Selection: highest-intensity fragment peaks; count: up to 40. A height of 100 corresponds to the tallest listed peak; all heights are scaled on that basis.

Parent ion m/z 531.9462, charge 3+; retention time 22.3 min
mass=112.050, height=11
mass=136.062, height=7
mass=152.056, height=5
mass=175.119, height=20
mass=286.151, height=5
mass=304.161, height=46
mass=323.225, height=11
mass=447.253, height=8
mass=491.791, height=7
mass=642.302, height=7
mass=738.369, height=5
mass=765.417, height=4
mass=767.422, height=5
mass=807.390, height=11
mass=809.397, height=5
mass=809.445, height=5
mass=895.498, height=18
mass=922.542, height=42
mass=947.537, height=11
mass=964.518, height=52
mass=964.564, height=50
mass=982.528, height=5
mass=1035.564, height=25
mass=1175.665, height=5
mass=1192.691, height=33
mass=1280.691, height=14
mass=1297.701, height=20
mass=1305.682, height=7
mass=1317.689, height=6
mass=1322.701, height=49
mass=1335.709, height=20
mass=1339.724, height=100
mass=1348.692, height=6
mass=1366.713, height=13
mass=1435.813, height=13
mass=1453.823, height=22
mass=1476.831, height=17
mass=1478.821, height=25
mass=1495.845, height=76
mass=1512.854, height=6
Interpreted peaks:
175.119	y1 +R
304.161	y2 +E
1175.665	b4
286.151	y2-H2O
1192.691	b5-H3PO4
Match: (tmtpro)-S(ph)RDK(tmtpro)DER
Certainty: 0.90
Formula: C50[13C]14H111N16[15N]4O24P
Calculated mass: 1592.8169 Da
Precursor mass error: -0.1 ppm
Bond coverage: 3 of 6
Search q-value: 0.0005
Order not fixed by the main ion series: S1-K4

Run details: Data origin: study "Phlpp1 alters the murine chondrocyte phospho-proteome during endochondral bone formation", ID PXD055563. Sample from Mus musculus. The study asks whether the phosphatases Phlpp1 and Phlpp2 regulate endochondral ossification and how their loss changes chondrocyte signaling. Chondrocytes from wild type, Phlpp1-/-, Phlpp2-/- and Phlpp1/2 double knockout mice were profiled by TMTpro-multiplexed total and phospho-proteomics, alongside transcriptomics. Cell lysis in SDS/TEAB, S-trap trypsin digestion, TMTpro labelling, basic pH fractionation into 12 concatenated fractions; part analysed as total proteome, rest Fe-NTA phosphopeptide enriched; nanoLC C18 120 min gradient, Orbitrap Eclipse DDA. Conditions of this sample: material: chondrocytes; extract: phosphopeptide enriched (Fe-NTA); fraction: 02. Enzymatic digestion was performed using trypsin.